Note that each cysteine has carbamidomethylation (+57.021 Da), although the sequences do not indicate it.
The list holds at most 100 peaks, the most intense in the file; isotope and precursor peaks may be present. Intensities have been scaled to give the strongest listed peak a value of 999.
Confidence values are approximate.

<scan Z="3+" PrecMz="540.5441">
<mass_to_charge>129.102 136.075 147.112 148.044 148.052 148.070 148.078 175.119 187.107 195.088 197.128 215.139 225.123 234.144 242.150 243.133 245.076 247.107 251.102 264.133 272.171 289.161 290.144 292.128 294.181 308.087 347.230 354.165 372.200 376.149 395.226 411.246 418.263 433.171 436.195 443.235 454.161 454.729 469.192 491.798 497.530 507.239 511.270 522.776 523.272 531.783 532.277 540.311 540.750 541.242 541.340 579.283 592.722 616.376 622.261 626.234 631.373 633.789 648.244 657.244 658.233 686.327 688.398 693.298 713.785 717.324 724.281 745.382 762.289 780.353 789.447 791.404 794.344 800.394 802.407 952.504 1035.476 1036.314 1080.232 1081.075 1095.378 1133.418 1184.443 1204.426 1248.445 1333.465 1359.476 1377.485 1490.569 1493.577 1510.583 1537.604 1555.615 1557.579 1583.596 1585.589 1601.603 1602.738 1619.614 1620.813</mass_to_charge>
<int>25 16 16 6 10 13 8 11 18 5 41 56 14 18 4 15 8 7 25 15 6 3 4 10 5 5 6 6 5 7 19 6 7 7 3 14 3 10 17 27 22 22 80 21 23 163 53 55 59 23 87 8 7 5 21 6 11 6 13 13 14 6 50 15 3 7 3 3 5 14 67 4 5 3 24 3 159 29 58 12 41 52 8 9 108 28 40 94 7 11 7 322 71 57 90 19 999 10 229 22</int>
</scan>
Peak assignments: y1 at 175.119; y2 at 289.161; y3 at 436.195; y4 at 507.239; y5 at 622.261; y6 at 693.298; y7 at 794.344; y10 at 1133.418; y11 at 1248.445; y12 at 1377.485; y13 at 1490.569; y13(3+) at 497.530; b2 at 243.133; y3-CH4SO at 372.200; y4-CH4SO at 443.235; y11-CH4SO at 1184.443; y12-H2O at 1359.476; b2-H2O at 225.123; b3-H2O at 354.165; b4-H2O at 469.192; b10-H2O at 1095.378; a2 at 215.139; precursor at 1619.614
Shortlist:
1) ELEDATETADAM(+15.99)NR and a calcium ion in place of two protons (+37.947 Da), position not fixed by the fragments, probability 0.40
Observed mass: 1618.610 Da

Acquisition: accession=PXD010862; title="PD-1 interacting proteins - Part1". This sample is of Mus musculus origin. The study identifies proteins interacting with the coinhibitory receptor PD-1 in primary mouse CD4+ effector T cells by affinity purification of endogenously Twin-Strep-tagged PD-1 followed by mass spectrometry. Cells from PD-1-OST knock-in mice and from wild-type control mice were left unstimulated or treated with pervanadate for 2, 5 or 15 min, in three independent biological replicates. Experimental condition: material: CD4+ effector T cells; extract: Strep-Tactin affinity purification of PD-1 complexes. Digestion of the proteins employed trypsin. Data were collected on Orbitrap Fusion Lumos. These are deconvoluted peaks, so an ion of higher charge, the precursor included, can appear at its 1+ m/z.